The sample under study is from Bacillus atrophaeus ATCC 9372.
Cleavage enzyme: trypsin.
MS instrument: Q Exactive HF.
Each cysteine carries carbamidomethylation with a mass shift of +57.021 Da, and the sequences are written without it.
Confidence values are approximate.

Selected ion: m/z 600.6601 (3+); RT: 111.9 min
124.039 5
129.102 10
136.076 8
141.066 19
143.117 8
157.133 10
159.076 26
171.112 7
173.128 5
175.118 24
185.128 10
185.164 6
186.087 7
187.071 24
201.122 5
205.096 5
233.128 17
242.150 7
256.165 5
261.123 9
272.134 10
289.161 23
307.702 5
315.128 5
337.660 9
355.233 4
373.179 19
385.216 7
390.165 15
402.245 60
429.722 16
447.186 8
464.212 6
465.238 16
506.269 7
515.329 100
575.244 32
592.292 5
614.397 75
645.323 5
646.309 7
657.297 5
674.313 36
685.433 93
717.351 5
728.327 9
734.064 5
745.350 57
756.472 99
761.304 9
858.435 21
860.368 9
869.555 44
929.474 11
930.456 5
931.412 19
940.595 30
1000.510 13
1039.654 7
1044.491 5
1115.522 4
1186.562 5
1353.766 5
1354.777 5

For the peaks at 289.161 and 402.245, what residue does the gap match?
Measured gap 113.084 versus residue mass 113.084: a match to leucine or isoleucine (L/I).

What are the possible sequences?
GEPYEGQVAIAAVILNR (0.99)

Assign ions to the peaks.
515.329 = y4, 756.472 = y7, 685.433 = y6, 614.397 = y5, 402.245 = y3, 869.555 = y8, 674.313 = int. PYEGQV, 575.244 = int. PYEGQ, 940.595 = y9, 159.076 = a2, 187.071 = b2, 175.118 = y1, 289.161 = y2, 931.412 = b9, 233.128 = int. PY-CO, 390.165 = int. EPY, 157.133 = int. AI-CO, 185.128 = int. AI, 272.134 = y2-NH3, 261.123 = int. PY, 860.368 = b8, 761.304 = b7, 136.076 = immonium Y, 143.117 = int. VA-CO, 447.186 = b4, 186.087 = int. GQ, 171.112 = int. VA, 385.216 = y3-NH3, 242.150 = int. AAV, 1039.654 = y10, 315.128 = int. EGQ, 1044.491 = b10, 1354.777 = y13 13C, 1186.562 = b12, 256.165 = int. AIA, 1353.766 = y13, 307.702 = y5(2+), 1115.522 = b11, 355.233 = int. VAIA

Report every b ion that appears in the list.
b2, b4, b7, b8, b9, b10, b11 and b12.

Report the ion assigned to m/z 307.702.
Ion: y5(2+). m/z: 307.702. Corresponds to the last 5 residues (VILNR), charge 2+.

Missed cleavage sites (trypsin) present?
No, none.